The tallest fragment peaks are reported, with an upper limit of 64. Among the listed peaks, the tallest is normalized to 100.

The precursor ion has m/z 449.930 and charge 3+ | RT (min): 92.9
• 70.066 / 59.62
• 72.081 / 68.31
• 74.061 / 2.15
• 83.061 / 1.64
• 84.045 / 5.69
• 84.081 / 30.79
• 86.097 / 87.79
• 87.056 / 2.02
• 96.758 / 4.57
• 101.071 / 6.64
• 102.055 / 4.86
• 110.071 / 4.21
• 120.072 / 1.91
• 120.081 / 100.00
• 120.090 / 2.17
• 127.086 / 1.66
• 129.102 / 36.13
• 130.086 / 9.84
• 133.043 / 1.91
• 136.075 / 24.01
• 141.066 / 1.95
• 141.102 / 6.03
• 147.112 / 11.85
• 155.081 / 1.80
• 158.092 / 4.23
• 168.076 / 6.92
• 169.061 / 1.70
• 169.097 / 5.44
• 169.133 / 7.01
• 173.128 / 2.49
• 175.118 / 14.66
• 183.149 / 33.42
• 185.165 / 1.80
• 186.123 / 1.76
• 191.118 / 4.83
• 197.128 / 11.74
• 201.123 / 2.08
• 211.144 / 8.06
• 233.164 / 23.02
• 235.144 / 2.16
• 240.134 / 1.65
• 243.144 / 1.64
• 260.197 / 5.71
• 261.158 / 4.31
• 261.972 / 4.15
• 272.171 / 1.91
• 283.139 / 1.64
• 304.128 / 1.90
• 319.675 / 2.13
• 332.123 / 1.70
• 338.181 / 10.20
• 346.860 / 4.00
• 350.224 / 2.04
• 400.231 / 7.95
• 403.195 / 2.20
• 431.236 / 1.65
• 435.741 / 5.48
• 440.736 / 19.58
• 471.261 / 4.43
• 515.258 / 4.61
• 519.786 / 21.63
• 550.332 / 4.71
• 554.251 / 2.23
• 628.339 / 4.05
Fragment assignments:
m/z 70.066: immonium P
m/z 72.081: immonium V
m/z 84.045: immonium Q-17
m/z 84.081: immonium K-17
m/z 86.097: immonium L/I
m/z 87.056: immonium N
m/z 101.071: immonium Q
m/z 141.102: internal PA-28
m/z 158.092: y1-17
m/z 169.097: internal PA
m/z 169.133: a2
m/z 175.118: y1
m/z 183.149: internal PI-28
m/z 197.128: b2
m/z 211.144: internal PI
m/z 243.144: internal NK
m/z 272.171: y2
m/z 283.139: internal PAN
m/z 346.860: y9^3+
m/z 400.231: y3
m/z 435.741: y7^2+
m/z 471.261: y8^2+
m/z 515.258: y4
m/z 519.786: y9^2+
m/z 628.339: y5
Shortlist:
  VPIPANKLDQPR (99%)
PTMs: none; Calculated mass: 1346.7670 Da; Bonds covered: 9 of 11; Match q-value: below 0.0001; Neutral mass: 1346.768 Da

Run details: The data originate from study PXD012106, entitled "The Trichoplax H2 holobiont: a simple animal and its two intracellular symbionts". Sample from Trichoplax sp. H2. Sample details: material: whole animals. Enzyme used for proteolysis: trypsin. Instrument used: Q Exactive. Fragmentation used: HCD.